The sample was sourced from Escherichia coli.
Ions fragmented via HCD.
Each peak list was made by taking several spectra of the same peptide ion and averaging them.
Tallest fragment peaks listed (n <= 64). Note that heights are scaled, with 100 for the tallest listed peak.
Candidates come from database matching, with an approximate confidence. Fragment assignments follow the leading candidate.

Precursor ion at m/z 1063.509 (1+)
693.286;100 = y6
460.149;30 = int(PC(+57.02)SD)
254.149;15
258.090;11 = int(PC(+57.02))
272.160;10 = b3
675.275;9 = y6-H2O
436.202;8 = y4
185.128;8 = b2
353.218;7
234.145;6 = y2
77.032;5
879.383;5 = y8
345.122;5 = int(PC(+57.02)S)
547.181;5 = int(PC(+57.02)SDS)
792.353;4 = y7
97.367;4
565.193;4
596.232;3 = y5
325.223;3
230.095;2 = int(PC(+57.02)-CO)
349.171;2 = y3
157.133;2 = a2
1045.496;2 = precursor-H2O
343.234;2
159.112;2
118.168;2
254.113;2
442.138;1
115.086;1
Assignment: ALSVPC(+57.02)SDSK, very high
Modifications: carbamidomethylation on C6 | Theoretical neutral mass: 1062.5016 Da | Share of listed intensity explained: 82% | Protein: Chaperonin GroEL (groEL, P0A6F5) | Residues: 133-142 | Taxon: Escherichia coli | Order not shown by the fragments: A1-L2, S9-K10